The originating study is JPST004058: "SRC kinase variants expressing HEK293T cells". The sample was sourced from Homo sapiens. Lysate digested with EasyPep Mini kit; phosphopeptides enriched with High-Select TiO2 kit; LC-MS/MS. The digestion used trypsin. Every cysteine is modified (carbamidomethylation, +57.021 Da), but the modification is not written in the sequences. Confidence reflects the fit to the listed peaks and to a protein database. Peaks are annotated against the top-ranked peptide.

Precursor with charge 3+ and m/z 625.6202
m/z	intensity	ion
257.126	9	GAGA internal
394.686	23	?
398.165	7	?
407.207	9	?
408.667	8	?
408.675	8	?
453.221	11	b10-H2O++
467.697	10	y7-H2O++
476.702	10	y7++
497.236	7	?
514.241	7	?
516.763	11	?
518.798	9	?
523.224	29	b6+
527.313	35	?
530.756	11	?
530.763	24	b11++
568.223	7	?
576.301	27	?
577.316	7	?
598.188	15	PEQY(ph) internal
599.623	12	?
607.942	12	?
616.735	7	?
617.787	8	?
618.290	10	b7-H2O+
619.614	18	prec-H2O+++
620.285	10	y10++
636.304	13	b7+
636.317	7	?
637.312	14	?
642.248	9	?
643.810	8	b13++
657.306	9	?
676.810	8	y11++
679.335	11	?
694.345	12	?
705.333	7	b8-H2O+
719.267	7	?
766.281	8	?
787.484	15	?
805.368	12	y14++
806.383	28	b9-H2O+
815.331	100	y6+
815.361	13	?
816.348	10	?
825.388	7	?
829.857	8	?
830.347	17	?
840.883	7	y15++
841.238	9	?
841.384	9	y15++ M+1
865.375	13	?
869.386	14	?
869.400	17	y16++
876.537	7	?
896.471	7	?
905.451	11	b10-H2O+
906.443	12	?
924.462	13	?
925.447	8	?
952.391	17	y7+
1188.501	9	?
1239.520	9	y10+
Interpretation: HGAGAEISTVHPEQY(ph)AK (prob. 99%)
Mods: phosphorylation on Y15 | Elemental formula: C78H120N23O29P | Calculated mass: 1873.8360 Da | Precursor mass error: +1.5 ppm | Intensity explained: 47% | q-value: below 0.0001 | From protein: Phosphatidylinositol 5-phosphate 4-kinase type-2 gamma (PIP4K2C, Q8TBX8)